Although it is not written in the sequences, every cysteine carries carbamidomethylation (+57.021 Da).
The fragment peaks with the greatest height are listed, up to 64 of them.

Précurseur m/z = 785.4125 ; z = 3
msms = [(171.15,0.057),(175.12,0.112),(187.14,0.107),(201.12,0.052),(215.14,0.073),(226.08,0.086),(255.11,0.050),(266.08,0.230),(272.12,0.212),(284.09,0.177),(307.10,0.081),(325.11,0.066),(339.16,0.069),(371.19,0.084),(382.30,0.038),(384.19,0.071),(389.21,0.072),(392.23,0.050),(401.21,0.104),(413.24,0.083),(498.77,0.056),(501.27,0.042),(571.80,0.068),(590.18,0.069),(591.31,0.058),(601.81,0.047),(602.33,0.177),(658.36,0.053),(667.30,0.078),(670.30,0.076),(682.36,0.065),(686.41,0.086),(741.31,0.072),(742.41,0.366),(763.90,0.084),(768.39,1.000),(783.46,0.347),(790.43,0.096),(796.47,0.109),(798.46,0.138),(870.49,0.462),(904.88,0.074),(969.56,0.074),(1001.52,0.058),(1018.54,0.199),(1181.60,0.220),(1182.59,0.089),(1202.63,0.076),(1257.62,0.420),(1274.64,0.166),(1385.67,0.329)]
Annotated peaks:
870.49,y_8+
1257.62,b_11+
783.46,y_7+
1385.67,b_12+
602.33,b_5+
798.46,b_7+
187.14,a_2+
686.41,y_6+
969.56,y_9+
215.14,b_2+
571.80,b_10++
498.77,b_9-NH3++
392.23,y_7++
Interpretation: TILHHPVSQEDQVSPPVELTK
P(correct): 0.90
Modifications: none; Molecular formula: C104H168N28O34; Precursor mass error: -5.1 ppm; Bond coverage: 9 of 20; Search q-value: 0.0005; Species: Nematostella vectensis

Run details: Organism of origin: Nematostella vectensis. Protease: trypsin. Mass spectrometer: Q Exactive. Charge deconvolution was applied to those fragments whose charge was readable.